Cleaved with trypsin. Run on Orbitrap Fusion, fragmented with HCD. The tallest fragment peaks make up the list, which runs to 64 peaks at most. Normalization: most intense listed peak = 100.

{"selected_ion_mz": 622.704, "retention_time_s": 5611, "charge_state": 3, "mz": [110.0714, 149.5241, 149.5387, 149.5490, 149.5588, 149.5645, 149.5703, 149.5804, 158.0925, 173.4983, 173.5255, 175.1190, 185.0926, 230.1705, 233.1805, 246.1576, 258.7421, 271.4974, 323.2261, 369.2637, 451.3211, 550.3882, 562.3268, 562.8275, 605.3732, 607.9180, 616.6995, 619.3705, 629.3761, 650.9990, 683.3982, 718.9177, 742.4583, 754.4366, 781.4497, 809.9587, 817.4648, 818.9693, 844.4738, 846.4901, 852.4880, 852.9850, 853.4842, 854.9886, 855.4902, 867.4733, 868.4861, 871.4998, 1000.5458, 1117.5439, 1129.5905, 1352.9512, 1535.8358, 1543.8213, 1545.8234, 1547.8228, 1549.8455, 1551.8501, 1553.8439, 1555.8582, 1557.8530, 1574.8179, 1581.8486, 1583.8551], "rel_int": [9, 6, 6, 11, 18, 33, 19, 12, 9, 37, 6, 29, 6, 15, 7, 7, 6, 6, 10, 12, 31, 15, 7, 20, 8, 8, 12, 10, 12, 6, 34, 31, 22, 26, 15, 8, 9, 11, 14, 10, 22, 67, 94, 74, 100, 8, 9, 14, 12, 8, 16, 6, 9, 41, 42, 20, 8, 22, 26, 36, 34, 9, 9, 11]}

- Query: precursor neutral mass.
  By the relation M = (m/z − 1.00728) × 3, M is 1865.090 Da.

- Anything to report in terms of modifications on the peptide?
  Yes. To be listed: a TMTpro tag on the N-terminus and a TMTpro tag on K1.

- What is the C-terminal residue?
  Arginine, R.

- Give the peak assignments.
  158.0925 -> y(1)-NH3; 175.1190 -> y(1); 246.1576 -> y(2); 369.2637 -> b(1)++; 562.8275 -> b(4)++; 616.6995 -> prec-H2O+++; 619.3705 -> b(5)++; 629.3761 -> y(6); 683.3982 -> b(6)++; 718.9177 -> b(7)++; 742.4583 -> y(7); 754.4366 -> b(8)++; 846.4901 -> b(10)++; 853.4842 -> y(8)-H2O; 871.4998 -> y(8); 1000.5458 -> y(9); 1129.5905 -> y(10)

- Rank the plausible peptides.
  [TMTpro]-K[TMTpro]EEELQAALAR
Confidence: 0.99